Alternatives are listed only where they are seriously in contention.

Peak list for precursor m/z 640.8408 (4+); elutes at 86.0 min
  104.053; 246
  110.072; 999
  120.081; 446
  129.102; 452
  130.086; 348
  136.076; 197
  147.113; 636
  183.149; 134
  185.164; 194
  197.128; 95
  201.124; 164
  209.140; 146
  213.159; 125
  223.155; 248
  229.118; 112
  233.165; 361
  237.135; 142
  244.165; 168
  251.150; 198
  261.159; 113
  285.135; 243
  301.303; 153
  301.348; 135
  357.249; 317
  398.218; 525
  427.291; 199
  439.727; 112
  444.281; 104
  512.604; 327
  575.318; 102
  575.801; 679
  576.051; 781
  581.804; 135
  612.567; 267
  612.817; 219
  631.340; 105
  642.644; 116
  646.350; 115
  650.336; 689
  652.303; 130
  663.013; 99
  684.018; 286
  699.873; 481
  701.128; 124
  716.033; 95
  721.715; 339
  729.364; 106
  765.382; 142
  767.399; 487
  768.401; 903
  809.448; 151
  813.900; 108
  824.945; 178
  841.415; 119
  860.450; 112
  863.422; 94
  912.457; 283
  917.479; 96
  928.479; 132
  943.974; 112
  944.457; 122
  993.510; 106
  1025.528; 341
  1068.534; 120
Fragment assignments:
147.113  y1 +K
357.249  y3 +PL
444.281  y4 +S
575.318  y5 +M
650.336  y12 2+
699.873  y13 2+ +V
768.401  y14 2+ +H
512.604  y14 3+
824.945  y15 2+ +L
917.479  y17 2+ +NA
684.018  y19 3+ +DT
721.715  y20 3+ +I
767.399  y21 3+ +H
575.801  y21 4+
612.567  y22 4+ +F
261.159  b2 +IF
398.218  b3 +H
841.415  b7
912.457  b8 +A
1025.528  b9 +L
581.804  b10 2+ +H
631.340  b11 2+ +V
943.974  b17 2+
993.510  b18 2+ +V
129.102  y1-H2O
130.086  y1-NH3
233.165  a2
197.128  VP internal
201.124  ID-CO internal
209.140  HV-CO internal
223.155  HI-CO internal
229.118  ID internal
237.135  HV internal
251.150  HI internal
285.135  FH internal
104.053  imm M
110.072  imm H
120.081  imm F
576.051  y21 4+ 13C
612.817  y22 4+ 13C
Leading candidate: IFHIDTNALHVPRDGAEVMSPLK
Est. probability: 0.99
Mods: none
Calculated monoisotopic mass: 2559.3268 Da
Share of listed intensity explained: 80%
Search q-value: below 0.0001
Protein: Actin-like protein 6B (Actl6b, Q99MR0)
Species: Mus musculus
Observed mass: 2559.334 Da
Order taken from the database: D5-T6, P12-E17, P21-L22

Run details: Derived from Mus musculus. Experimental condition: strain: C57BL/10J; extract: SDS lysate, MED FASP LysC and trypsin digest. Digestion of the proteins employed trypsin. The mass spectrometer used was Q Exactive HF, with HCD as the fragmentation method.